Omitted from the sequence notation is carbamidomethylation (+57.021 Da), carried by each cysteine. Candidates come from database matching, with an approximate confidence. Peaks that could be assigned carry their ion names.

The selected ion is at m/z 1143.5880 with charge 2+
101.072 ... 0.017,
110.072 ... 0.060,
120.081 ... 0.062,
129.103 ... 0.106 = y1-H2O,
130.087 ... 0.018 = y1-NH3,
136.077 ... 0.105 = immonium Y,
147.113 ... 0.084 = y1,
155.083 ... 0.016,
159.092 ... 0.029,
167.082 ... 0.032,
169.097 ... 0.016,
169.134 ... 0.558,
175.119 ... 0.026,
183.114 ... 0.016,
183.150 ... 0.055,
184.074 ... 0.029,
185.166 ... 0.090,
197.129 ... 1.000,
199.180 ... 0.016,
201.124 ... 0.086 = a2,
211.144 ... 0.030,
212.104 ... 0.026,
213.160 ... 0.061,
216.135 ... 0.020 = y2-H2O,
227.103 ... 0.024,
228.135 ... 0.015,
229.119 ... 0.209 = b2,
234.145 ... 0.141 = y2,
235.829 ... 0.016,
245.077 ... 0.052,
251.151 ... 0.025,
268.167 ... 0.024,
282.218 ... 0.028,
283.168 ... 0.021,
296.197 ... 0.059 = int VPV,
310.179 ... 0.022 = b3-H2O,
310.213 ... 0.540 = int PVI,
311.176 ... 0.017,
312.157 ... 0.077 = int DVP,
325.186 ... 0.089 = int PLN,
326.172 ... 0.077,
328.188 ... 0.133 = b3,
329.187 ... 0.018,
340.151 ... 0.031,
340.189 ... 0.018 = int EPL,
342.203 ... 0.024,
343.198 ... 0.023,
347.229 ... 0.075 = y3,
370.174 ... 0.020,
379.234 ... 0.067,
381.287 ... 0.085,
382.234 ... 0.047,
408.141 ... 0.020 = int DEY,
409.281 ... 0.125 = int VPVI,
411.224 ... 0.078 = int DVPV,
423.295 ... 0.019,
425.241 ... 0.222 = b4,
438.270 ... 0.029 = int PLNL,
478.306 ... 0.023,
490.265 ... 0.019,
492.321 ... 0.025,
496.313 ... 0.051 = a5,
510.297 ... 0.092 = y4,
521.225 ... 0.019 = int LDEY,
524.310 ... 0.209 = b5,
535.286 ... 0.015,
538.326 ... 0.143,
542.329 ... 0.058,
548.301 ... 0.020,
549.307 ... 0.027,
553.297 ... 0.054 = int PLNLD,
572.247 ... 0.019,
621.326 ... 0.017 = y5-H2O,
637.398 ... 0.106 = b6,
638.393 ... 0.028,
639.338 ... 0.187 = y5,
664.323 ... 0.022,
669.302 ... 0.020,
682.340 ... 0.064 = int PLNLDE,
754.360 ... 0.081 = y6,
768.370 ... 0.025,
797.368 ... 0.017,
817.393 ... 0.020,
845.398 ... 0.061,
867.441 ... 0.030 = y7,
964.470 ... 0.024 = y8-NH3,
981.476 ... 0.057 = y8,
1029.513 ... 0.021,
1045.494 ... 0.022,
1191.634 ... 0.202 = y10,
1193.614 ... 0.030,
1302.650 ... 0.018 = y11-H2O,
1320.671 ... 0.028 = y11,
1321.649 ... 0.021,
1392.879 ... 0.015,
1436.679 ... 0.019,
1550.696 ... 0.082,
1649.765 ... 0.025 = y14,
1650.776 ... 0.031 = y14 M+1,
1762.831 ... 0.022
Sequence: IDVPVIVDDEPLNLDEYLSK
Estimated probability: 99%
Elemental formula: C103H164N22O36 | Monoisotopic mass: 2285.1679 Da | Precursor error: -2.8 ppm | Explained intensity: 50% | Backbone bonds with an ion: 15 of 19 | Protein match: Ubiquitin carboxyl-terminal hydrolase (NCU05777, Q7S5R6) | Position in protein: 544-563 | Taxon: Neurospora crassa | Neutral mass: 2285.161 Da | Stretches of unproven order: I1-D2, V7-D9, P11-L12

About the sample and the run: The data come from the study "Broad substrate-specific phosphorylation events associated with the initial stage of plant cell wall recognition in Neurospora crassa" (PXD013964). Origin (species): Neurospora crassa. Experimental condition: strain: FGSC 2489; genotype: wild type; medium: Vogel's salts, pre-grown on 2% sucrose; treatment: cellobiose; dose: 0.5%; time: 2 minute. enzyme=trypsin. Acquisition was done on Q Exactive.